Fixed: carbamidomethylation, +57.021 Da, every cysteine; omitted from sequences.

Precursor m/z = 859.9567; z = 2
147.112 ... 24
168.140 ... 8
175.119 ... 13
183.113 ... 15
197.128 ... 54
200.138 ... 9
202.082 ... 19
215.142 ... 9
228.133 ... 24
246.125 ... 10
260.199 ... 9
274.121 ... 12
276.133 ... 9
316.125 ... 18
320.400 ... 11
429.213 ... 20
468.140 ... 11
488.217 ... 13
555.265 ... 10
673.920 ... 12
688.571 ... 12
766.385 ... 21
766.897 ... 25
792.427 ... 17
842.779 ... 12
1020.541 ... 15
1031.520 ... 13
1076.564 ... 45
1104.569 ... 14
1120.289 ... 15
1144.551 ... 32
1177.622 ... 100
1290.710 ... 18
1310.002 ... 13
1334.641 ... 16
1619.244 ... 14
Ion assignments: 147.112 = y_1 +K, 260.199 = y_2 +L, 792.427 = y_7, 1076.564 = y_10 +GNL, 1177.622 = y_11 +T, 1290.710 = y_12 +I, 228.133 = b_2 +IN, 429.213 = b_4 +SN, 200.138 = a_2, 316.125 = NSN internal
Plausible peptides:
#1 INSNITGNLNFAAELK [0.90]
Modifications: none | Molecular formula: C75H123N21O25 | Precursor mass error: -0.6 ppm | Cleavages seen: 7 of 15 | From protein: Translocation/assembly module TamB (B9G79_06800, A0A1Z3N775) | Protein positions: 694-709 | Taxon: Bdellovibrio bacteriovorus

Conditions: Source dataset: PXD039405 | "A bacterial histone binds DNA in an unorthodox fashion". Sample details: organism: Bdellovibrio bacteriovorus; material: cells; extract: whole cell extract; method: Q Exactive, HCD, 120 min gradient. Digestion protease: trypsin. MS2 fragmentation method: HCD.